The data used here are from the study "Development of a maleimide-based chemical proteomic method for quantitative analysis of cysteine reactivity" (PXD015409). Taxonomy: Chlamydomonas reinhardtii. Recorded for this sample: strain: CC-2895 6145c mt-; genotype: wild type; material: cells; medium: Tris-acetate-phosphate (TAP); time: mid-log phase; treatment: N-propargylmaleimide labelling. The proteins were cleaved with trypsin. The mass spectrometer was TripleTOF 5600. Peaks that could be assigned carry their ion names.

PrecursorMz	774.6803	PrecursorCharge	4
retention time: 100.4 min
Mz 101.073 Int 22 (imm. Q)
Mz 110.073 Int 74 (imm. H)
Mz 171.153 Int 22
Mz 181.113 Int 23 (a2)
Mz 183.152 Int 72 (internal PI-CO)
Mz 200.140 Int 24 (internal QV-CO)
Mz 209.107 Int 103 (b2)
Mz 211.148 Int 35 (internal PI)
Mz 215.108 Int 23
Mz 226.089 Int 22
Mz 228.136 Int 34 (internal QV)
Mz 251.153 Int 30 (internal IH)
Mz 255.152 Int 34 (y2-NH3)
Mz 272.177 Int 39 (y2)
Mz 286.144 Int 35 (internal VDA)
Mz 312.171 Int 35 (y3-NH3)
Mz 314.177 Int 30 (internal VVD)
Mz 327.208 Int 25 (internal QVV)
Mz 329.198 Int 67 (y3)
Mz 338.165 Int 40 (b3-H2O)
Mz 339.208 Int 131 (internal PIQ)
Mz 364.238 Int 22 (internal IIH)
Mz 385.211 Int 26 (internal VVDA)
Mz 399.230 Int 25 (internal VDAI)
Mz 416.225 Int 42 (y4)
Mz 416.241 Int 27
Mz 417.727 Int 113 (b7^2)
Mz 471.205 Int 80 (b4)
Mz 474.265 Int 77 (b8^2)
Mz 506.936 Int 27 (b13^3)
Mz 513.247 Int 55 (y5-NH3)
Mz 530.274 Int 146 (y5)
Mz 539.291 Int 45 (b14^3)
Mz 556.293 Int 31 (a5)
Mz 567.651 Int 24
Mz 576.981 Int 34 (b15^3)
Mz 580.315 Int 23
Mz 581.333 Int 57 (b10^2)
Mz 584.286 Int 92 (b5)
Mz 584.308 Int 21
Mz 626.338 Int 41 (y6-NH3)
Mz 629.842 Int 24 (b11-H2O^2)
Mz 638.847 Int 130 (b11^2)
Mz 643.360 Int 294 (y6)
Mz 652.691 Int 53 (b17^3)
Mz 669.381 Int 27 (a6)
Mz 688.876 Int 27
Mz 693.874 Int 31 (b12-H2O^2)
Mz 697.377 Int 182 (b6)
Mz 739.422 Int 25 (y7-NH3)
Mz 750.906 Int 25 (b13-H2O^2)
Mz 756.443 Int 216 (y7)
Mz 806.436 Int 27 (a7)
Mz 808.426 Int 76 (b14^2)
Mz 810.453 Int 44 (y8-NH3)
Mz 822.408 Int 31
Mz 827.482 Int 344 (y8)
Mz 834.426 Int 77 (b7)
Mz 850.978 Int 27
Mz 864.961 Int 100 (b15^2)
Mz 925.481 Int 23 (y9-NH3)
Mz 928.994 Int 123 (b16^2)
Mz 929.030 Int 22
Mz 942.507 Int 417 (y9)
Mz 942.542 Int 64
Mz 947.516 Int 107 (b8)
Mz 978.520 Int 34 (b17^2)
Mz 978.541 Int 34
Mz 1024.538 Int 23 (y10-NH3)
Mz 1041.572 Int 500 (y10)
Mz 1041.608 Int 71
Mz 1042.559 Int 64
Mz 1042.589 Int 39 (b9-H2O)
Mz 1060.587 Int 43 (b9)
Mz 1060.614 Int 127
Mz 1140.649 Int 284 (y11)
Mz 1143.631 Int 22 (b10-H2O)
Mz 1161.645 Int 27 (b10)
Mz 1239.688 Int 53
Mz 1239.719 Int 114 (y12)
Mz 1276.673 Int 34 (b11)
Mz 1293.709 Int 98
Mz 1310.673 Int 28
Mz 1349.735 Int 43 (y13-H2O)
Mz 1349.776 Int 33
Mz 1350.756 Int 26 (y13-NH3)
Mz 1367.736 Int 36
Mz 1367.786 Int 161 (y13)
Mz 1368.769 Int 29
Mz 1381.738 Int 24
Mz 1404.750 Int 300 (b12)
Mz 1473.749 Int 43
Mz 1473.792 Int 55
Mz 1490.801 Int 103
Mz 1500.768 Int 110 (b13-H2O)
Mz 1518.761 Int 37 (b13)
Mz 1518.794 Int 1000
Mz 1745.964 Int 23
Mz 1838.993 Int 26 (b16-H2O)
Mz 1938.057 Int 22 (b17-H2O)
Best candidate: HAFDIIHLLTDQNPIQVVVDAIINSGPR
P(correct): 99%
Share of listed intensity explained: 73%
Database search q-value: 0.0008
Protein match: Small ribosomal subunit protein uS7 domain-containing protein (CHLRE_06g290950v5, A0A2K3DQA6)
Location: 84-111
Protein's organism: Chlamydomonas reinhardtii
Neutral mass: 3094.692 Da
Residues whose order the peaks leave open: H1-A2, F3-D4, P27-R28